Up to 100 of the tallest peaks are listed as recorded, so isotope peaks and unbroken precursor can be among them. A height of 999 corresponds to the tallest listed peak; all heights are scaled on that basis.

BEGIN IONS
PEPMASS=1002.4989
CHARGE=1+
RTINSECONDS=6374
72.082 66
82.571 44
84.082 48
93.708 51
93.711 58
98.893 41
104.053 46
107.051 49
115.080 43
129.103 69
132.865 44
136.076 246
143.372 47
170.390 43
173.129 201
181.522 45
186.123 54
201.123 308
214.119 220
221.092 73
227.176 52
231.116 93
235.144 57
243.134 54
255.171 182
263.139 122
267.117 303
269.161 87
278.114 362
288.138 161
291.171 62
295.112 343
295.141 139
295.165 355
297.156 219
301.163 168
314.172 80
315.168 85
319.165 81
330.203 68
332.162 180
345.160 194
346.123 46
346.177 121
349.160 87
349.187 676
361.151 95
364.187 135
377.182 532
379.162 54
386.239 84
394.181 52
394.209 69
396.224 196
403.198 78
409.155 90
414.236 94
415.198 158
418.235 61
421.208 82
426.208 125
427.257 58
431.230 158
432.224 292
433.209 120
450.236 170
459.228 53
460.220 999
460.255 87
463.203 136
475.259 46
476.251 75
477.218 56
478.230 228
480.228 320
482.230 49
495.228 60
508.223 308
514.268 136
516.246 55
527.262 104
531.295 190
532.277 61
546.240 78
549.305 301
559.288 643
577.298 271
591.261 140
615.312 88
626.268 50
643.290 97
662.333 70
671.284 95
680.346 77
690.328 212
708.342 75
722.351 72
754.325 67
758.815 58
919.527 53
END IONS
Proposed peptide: TVYGGVMYI - 99%
Monoisotopic mass: 1001.4892 Da
Precursor error: +2.4 ppm
Intensity explained: 43%
Cleavages seen: 6 of 8
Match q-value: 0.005
Source protein: Kelch-like protein 13 (KLHL13, Q9P2N7)
Location: 484-492
Peak annotations:
72.08  Imm-V
104.05  Imm-M
136.08  Imm-Y
173.13  a2
201.12  b2
214.12  int(GGV)
278.11  int(YGG)
288.14  int(GVM)
295.17  y2
345.16  int(GGVM)
364.19  b3
377.18  int(VYGG)
394.18  int(VMY)
403.20  b4-H2O
421.21  b4
426.21  y3
450.24  a5
460.22  b5-H2O
478.23  b5
549.31  a6
559.29  b6-H2O
577.30  b6
680.35  a7
690.33  b7-H2O
708.34  b7

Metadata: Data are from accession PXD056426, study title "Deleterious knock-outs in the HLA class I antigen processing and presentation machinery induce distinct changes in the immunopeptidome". The sample was sourced from Homo sapiens. Experimental condition: strain: HAP1; material: cultured cells; extract: HLA class I immunopeptides (W6/32 immunoprecipitation). Prep note: protease digestion skipped. Instrument = Q Exactive HF; fragmentation = HCD.